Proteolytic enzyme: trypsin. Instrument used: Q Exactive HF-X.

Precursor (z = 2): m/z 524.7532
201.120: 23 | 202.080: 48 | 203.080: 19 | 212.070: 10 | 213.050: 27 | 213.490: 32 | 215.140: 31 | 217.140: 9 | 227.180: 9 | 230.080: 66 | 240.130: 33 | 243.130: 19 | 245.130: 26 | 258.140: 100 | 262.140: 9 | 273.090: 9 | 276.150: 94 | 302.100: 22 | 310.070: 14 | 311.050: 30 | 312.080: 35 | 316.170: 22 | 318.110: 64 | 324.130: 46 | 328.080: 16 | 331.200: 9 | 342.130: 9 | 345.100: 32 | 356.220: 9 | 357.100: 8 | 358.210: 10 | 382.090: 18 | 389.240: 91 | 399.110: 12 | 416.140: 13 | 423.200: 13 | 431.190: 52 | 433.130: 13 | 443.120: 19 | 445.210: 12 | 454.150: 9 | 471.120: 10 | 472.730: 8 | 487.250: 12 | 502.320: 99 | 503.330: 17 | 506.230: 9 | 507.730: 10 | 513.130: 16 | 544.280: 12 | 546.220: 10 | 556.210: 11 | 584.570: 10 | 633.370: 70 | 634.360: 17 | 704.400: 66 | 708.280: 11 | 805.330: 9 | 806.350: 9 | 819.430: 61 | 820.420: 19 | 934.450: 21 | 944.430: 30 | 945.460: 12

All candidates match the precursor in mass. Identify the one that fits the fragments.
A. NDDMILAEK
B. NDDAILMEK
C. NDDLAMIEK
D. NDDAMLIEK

NDDAMLIEK, labeled D. In terms of matched b and y ions, the counts are 6 for A, 8 for B, 7 for C and 10 for D.

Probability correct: 0.99
Fragment assignments: y2 (276.150); y3 (389.240); y4 (502.320); y5 (633.370); y6 (704.400); y7 (819.430); y8 (934.450); b2 (230.080); b3 (345.100); b4 (416.140); y2-H2O (258.140); b2-H2O (212.070); b2-NH3 (213.050); b3-NH3 (328.080); b4-NH3 (399.110); a2 (202.080); int ML (245.130); int DDA (302.100); int AML (316.170); int DAM (318.110); int LIE (356.220)